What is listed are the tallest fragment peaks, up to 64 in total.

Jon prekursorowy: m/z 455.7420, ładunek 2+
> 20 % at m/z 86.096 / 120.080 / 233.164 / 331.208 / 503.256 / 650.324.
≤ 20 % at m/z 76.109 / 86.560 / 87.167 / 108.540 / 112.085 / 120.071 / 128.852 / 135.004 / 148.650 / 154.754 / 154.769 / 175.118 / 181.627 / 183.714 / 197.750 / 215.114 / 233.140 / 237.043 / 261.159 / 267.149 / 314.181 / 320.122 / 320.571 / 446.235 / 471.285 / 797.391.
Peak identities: 175.118: y1; 331.208: y3; 446.235: y4; 503.256: y5; 650.324: y6; 797.391: y7; 261.159: b2; 215.114: y2-17; 314.181: y3-17; 233.164: a2; 320.122: internal FGD; 86.096: L/I immonium; 112.085: R-17 immonium; 120.080: F immonium
First choice: LFFGDVGR - very strong
PTMs: none
Mass error: -1.5 ppm
Order not fixed by the main ion series: V6-G7

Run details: Sample source (organism): Arabidopsis thaliana. Conditions of this sample: genotype: DCS1 overexpression (YFP tag); treatment: immunoprecipitation bait DCS1 (YFP tag). The proteins had been digested by trypsin. Note that the data were acquired on Orbitrap Fusion with HCD fragmentation.